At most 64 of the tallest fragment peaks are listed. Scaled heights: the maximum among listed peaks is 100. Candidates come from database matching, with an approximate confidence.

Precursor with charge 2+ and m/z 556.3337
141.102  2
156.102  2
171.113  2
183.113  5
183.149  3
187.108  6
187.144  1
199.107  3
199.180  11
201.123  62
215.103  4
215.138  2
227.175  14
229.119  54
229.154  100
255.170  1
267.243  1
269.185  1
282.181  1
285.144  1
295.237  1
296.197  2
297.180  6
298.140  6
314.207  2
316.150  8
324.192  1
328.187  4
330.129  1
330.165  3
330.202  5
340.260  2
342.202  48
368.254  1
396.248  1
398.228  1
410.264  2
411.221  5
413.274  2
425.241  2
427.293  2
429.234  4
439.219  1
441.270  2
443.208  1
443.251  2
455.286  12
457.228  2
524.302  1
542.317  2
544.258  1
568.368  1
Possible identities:
- DLLLLDVTPL, 98%
Elemental formula: C52H90N10O16
Calculated mass: 1110.6536 Da
Mass error: -0.7 ppm
Share of listed intensity explained: 85%
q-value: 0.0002
From protein: Iron-sulfur cluster biogenesis chaperone, mitochondrial (MMYC01_204400, A0A175WA11)
Species: Madurella mycetomatis
Order not shown by the fragments: D1-L2, D6-V7, P9-L10
What each peak is: {"internal TP-CO": 171.113, "internal DV-CO": 187.108, "internal TP": 199.107, "internal LL-CO": 199.180, "a2": 201.123, "internal DV": 215.103, "internal LL": 227.175, "b2": 229.119, "y2": 229.154, "internal DVT-H2O": 298.140, "a3": 314.207, "internal DVT": 316.150, "b3-H2O": 324.192, "internal LDV": 328.187, "y3": 330.202, "internal LLL": 340.260, "b3": 342.202, "a4": 427.293, "internal LDVT": 429.234, "internal LLDV": 441.270, "b4": 455.286, "b5": 568.368}

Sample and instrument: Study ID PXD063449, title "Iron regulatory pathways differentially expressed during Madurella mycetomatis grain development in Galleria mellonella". The sample comes from Madurella mycetomatis. Conditions of this sample: strain: MM55; material: mycelia; treatment: iron limitation; time: 7 days; medium: iron-deplete yeast nitrogen base with glucose and glutamine, pH 6.5; extract: SDS lysate, FASP tryptic digest. Cleavage enzyme: trypsin. Setup: Q Exactive, HCD.